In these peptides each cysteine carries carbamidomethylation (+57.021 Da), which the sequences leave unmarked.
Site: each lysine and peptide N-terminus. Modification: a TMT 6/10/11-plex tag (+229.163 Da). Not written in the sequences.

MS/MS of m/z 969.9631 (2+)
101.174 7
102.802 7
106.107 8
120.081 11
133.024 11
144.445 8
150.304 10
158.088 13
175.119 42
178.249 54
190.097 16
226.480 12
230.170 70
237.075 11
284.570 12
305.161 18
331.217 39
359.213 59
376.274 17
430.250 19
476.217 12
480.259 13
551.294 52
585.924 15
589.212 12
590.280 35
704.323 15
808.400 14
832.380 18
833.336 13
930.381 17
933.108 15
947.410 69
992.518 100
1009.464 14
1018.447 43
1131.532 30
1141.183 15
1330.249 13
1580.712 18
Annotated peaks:
120.081 imm F
175.119 y1
230.170 tag ion
305.161 y2-NH3
331.217 a1
359.213 b1
430.250 b2
480.259 y4
551.294 y5
590.280 b3
704.323 b4
808.400 y7
832.380 b5
930.381 b6-NH3
947.410 b6
992.518 y9
1018.447 b7
1131.532 b8
1580.712 y14
Candidate peptides:
1. EACNQDALQEAGTFR: 99%
PTMs: only the fixed ones | Formula: C77[13C]4H128N23[15N]O29S | Mass error: +0.6 ppm | Matched intensity: 70% | Bonds covered: 11 of 14 | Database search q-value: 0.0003 | Observed mass: 1937.912 Da

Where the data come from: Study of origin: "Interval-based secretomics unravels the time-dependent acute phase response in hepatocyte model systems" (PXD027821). In terms of species, the sample is from Homo sapiens. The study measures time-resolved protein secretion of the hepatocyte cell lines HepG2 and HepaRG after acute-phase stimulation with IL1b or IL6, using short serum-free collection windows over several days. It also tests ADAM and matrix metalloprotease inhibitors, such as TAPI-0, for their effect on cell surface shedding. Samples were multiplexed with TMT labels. Sample conditions: material: secretome (cell culture supernatant). Digestion enzyme: trypsin. The instrument in this experiment was Q Exactive.